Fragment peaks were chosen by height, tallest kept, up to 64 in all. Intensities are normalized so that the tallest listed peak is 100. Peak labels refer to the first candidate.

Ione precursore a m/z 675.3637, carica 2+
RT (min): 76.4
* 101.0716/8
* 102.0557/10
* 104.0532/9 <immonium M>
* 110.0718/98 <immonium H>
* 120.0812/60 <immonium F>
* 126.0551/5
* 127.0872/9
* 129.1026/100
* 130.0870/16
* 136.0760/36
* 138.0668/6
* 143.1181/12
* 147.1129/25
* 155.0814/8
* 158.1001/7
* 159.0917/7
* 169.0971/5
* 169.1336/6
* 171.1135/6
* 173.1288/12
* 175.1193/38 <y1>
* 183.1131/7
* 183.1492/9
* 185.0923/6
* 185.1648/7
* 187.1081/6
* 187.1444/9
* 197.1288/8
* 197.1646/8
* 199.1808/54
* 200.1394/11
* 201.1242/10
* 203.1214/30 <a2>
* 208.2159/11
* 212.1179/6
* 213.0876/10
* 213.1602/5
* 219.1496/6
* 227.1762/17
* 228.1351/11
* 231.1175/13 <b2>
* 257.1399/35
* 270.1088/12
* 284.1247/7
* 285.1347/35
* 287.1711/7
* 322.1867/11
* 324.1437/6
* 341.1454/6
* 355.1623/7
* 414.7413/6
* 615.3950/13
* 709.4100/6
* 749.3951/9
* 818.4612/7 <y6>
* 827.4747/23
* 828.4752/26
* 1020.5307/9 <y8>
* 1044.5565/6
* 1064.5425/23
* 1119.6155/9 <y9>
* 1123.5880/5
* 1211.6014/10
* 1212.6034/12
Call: MVVSDFHVFIR
Match probability: 90%
Mods: none
Calculated monoisotopic mass: 1348.6962 Da
Bonds covered: 4 of 10
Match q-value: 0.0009
Source protein: Serine aminopeptidase S33 domain-containing protein (MGLL, A0ABI7WSU9)
Residues: 131-141
Taxon: Felis catus
Residues the ladder does not order: M1-V2, S4-D5, F6-I10

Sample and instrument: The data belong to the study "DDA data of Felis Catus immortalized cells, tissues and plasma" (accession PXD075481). This one is from Felis catus. Recorded for this sample: material: brain tissue; health: healthy. Proteolytic enzyme: trypsin. Instrument used: Q Exactive HF. Fragmentation used: HCD.